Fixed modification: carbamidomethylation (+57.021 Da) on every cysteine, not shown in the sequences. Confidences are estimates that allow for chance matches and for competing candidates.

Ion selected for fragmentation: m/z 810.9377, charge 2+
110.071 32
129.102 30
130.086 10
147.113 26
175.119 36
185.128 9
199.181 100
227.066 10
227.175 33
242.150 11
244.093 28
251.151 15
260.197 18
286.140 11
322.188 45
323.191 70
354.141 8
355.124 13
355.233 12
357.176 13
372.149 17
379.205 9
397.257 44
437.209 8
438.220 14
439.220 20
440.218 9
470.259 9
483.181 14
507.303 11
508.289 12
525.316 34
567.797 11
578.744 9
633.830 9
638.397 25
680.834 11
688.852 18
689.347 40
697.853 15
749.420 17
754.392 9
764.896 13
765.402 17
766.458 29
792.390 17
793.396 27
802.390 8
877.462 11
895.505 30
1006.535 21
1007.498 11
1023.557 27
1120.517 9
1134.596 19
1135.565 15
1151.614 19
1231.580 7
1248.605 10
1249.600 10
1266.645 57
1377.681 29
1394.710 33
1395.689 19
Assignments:
imm(H) 110.071
y1-H2O 129.102
y1-NH3 130.086
y1 147.113
a2 199.181
b2 227.175
int IQ 242.150
int QD 244.093
int HL 251.151
y2 260.197
b3 355.233
int IQD 357.176
int QDQ 372.149
y3 397.257
b4 470.259
y4-H2O 507.303
y4-NH3 508.289
y4 525.316
y9-NH3^2 567.797
y10^2 633.830
y5 638.397
y11-H2O^2 688.852
y11-NH3^2 689.347
y11^2 697.853
y12^2 754.392
y6 766.458
y7 895.505
y8-NH3 1006.535
y8 1023.557
y9-NH3 1134.596
y9 1151.614
y10 1266.645
y11-NH3 1377.681
y11 1394.710
Likeliest peptide: LIQDQQEQIQHLK, 0.99
Modified residues: none
Molecular formula: C70H117N21O23
Theoretical neutral mass: 1619.8631 Da
Precursor mass error: -1.4 ppm
Cleavages seen: 12 of 12
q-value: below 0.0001
Protein match: DNA repair protein RAD50 (RAD50, Q92878)
Protein positions: 852-864
Species: Homo sapiens
Precursor neutral mass: 1619.861 Da

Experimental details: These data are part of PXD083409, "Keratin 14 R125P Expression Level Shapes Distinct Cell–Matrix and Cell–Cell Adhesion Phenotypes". The specimen is from Homo sapiens. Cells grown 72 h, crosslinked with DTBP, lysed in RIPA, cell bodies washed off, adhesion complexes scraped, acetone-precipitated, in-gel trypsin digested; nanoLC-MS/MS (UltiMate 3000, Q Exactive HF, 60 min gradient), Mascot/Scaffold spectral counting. Sample details: material: integrin adhesion complexes from keratinocytes; time: 72 h culture; extract: DTBP-crosslinked integrin adhesion complex isolation, in-gel trypsin digestion. The proteins had been digested by trypsin. Instrument = Q Exactive HF.